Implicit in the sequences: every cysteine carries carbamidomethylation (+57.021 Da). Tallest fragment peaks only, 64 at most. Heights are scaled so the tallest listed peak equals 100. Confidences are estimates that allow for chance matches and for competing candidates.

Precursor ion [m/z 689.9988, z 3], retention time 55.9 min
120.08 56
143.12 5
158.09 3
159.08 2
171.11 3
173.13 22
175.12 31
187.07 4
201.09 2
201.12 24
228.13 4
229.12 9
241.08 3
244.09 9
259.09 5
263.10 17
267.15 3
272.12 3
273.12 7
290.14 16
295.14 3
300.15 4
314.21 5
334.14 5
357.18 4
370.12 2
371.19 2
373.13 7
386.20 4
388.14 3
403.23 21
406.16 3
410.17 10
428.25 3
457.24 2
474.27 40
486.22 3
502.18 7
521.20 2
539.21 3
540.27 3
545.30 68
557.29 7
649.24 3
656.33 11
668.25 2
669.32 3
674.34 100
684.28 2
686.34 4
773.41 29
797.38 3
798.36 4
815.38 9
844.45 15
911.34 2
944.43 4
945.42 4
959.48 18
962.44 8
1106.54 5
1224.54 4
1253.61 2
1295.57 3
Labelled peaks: 175.12 [y1 +R] | 290.14 [y2 +D] | 403.23 [y3 +L] | 474.27 [y4 +A] | 545.30 [y5 +A] | 674.34 [y6 +E] | 773.41 [y7 +V] | 844.45 [y8 +A] | 959.48 [y9 +D] | 1106.54 [y10 +F] | 1253.61 [y11 +F] | 201.12 [b2 +SL] | 314.21 [b3 +I] | 428.25 [b4 +N] | 557.29 [b5 +E] | 686.34 [b6 +E] | 815.38 [b7 +E] | 962.44 [b8 +F] | 1224.54 [b10 +FD] | 1295.57 [b11 +A] | 158.09 [y1-NH3] | 273.12 [y2-NH3] | 386.20 [y3-NH3] | 457.24 [y4-NH3] | 656.33 [y6-H2O] | 798.36 [b7-NH3] | 944.43 [b8-H2O] | 945.42 [b8-NH3] | 173.13 [a2] | 143.12 [internal AV-CO] | 159.08 [internal DA-CO] | 171.11 [internal AV] | 187.07 [internal DA] | 201.09 [internal EA] | 228.13 [internal IN] | 229.12 [internal VE] | 241.08 [internal EE-H2O] | 244.09 [internal NE] | 259.09 [internal EE] | 263.10 [internal FD] | 267.15 [internal FF-CO] | 272.12 [internal EAA] | 295.14 [internal FF] | 300.15 [internal AVE] | 334.14 [internal FDA] | 357.18 [internal INE] | 371.19 [internal AVEA] | 373.13 [internal NEE] | 406.16 [internal EEF] | 410.17 [internal FFD] | 486.22 [internal INEE] | 502.18 [internal NEEE] | 539.21 [internal EFFD] | 120.08 [immonium F]
ID: SLINEEEFFDAVEAALDR [0.99]
Mods: none; Calculated mass: 2066.9797 Da; Precursor mass error: -2.5 ppm; Matched intensity: 96%; Bond coverage: 16 of 17; Observed mass: 2066.975 Da; Residues the ladder does not order: S1-L2

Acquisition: The sample was taken from Homo sapiens. Precursors were fragmented using HCD.